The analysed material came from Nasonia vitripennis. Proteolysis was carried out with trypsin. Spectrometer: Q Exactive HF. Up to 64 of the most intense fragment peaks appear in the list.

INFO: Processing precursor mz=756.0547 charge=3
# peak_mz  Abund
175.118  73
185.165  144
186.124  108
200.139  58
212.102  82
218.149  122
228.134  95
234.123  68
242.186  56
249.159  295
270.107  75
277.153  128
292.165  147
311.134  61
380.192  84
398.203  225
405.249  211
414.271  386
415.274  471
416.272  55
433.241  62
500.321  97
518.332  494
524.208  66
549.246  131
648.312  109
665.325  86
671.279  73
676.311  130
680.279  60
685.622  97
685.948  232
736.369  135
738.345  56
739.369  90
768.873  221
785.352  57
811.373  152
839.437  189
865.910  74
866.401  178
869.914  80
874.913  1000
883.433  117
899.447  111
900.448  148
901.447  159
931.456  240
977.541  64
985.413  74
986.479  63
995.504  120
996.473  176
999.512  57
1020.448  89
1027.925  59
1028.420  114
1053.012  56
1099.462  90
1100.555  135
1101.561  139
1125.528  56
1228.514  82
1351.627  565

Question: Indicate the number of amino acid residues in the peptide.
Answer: The peptide has 20 residues.

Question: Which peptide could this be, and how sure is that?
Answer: IYKIPDGKPENQFAFNGEAK (prob. 99%)

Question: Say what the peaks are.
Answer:
  218.149 y2
  665.325 y6
  736.369 y7
  883.433 y8
  1125.528 y10
  1351.627 y12
  676.311 y12++
  768.873 y14++
  874.913 y16++
  931.456 y17++
  995.504 y18++
  277.153 b2
  405.249 b3
  518.332 b4
  200.139 y2-H2O
  866.401 y8-NH3
  865.910 y16-H2O++
  500.321 b4-H2O
  249.159 a2
  186.124 internal GK
  242.186 internal KI
  270.107 internal PDG
  292.165 internal YK
  398.203 internal PDGK

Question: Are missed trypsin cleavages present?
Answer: 1, C-terminal to K3.

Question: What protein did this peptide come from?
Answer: Inorganic pyrophosphatase (100120530, A0A7M7Q2M4), residues 246 to 265.